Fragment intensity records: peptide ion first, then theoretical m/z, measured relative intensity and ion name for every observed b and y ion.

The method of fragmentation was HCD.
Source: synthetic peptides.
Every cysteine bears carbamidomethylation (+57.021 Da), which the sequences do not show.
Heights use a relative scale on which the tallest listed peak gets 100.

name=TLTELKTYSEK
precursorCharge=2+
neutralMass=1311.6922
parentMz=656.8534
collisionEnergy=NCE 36
# Peak m/z;Height;Annotation
147.113;42;y1
215.139;99;b2
276.155;12;y2
316.187;16;b3
363.187;38;y3
378.200;1;y6^2
434.742;12;y7^2
445.229;15;b4
499.264;3;y8^2
526.251;42;y4
549.787;47;y9^2
558.313;4;b5
606.330;11;y10^2
627.298;94;y5
755.393;75;y6
787.456;5;b7
868.477;66;y7
997.520;38;y8
1098.568;100;y9
1211.652;1;y10

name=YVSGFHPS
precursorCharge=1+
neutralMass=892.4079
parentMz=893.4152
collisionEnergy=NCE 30
# Peak m/z;Height;Annotation
203.103;17;y2
263.139;10;b2
340.162;41;y3
407.193;9;b4
544.251;11;y5
554.261;9;b5
631.283;19;y6
691.320;100;b6
788.373;6;b7

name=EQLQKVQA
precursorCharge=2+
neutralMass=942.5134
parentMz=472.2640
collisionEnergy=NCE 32
# Peak m/z;Height;Annotation
218.114;50;y2
258.108;64;b2
317.182;18;y3
343.713;9;y6^2
371.193;7;b3
445.277;100;y4
499.251;5;b4
573.336;70;y5
686.420;70;y6
726.414;16;b6

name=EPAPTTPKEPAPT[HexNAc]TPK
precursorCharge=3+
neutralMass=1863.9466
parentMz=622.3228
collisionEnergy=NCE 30
# Peak m/z;Height;Annotation
244.166;12;y2
345.213;2;y3
373.700;1;y5^2
411.721;2;b8^2
457.745;1;y7^2
634.840;3;y10^2
685.364;1;y11^2
746.393;10;y5
784.414;5;y13^2
817.430;1;y6
819.933;2;y14^2
822.436;100;b8
914.483;6;y7

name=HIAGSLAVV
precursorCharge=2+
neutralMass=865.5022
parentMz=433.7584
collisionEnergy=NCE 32
# Peak m/z;Height;Annotation
118.086;32;y1
217.155;22;y2
251.150;36;b2
290.166;2;b6^2
322.187;12;b3
379.209;4;b4
466.241;31;b5
579.325;67;b6
650.362;100;b7
749.430;7;b8